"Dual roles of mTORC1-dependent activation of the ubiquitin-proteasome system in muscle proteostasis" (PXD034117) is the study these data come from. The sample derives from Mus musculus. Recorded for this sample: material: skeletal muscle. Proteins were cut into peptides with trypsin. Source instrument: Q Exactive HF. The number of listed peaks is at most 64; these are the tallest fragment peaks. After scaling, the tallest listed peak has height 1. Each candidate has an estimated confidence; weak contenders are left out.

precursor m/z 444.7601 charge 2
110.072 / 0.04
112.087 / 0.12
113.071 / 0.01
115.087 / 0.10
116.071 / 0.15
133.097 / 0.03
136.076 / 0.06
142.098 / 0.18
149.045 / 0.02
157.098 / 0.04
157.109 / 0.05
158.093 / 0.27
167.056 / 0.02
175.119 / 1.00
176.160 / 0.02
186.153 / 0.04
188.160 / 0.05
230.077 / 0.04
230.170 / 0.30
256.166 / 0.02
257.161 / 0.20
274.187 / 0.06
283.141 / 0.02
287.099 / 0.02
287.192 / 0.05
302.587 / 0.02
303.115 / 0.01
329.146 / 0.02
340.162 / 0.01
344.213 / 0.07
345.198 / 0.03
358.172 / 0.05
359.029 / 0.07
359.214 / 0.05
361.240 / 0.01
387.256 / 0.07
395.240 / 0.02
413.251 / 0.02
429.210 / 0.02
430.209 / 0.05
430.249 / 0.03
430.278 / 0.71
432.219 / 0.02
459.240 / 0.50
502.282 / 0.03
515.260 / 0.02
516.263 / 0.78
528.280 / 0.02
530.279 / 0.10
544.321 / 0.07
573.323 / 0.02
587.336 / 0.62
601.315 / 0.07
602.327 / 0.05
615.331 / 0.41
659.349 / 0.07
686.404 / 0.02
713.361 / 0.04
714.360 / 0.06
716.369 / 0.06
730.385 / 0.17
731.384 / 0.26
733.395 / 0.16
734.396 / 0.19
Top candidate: (tmt)-GGDGVVR (99%)
Modifications: a TMT 6/10/11-plex tag on the N-terminus
Elemental formula: C34[13C]4H66N11[15N]O12
Precursor error: +3.2 ppm
Species: Mus musculus
Order not shown by the fragments: none
Peak annotations: immonium R-NH3 112.09, internal GV 157.10, y1-H2O 157.11, y1-NH3 158.09, y1 175.12, internal GDG 230.08, cleaved tag 230.17, internal GVV 256.17, y2-NH3 257.16, y2 274.19, b1 287.19, internal GDGV 329.15, b2 344.21, y4-NH3 413.25, y4 430.28, b3 459.24, b4 516.26, y5-NH3 528.28, a5 587.34, y6 602.33, b5 615.33